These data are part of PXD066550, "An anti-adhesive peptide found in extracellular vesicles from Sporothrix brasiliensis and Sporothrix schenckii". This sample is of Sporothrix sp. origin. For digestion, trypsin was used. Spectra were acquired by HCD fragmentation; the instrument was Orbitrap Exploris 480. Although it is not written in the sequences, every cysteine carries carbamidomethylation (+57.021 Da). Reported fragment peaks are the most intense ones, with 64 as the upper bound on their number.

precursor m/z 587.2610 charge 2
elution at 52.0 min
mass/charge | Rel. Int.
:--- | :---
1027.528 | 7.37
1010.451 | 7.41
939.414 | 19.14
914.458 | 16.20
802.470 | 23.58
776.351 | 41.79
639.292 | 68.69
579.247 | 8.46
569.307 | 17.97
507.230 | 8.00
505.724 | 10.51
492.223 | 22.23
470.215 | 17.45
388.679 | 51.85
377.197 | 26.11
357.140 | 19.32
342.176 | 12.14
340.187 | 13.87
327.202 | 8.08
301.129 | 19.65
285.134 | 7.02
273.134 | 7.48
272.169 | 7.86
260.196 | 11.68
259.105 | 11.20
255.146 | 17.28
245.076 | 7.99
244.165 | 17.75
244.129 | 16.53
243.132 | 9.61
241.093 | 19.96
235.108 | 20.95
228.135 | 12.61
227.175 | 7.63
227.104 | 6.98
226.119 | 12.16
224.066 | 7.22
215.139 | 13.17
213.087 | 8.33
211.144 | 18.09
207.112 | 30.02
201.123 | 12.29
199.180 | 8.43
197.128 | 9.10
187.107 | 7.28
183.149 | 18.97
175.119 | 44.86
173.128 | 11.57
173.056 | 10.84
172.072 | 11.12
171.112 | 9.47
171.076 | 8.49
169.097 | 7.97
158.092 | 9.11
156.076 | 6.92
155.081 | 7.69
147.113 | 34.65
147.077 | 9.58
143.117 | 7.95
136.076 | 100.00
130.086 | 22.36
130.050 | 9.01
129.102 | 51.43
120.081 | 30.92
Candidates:
#1 YAYHFDAMR [very high]
Elemental formula: C54H72N14O14S
Calculated monoisotopic mass: 1172.5073 Da
Mass error: +0.1 ppm
Matched intensity: 46%
Bond coverage: 7 of 8
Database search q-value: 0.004
Source protein: Lipid-binding protein (LSP1, A0ABP0BKD6)
Residues: 200-208
Neutral mass: 1172.507 Da
Stretches of unproven order: A7-M8
What each peak is: {"136.08": "Imm-Y", "639.29": "y5", "388.68": "y6++", "175.12": "y1", "776.35": "y6", "120.08": "Imm-F", "207.11": "a2", "377.20": "y3", "492.22": "y4", "235.11": "b2", "301.13": "int YH", "939.41": "y7", "470.22": "y7++", "158.09": "y1-NH3", "273.13": "int YH-CO", "1010.45": "y8", "285.13": "int HF"}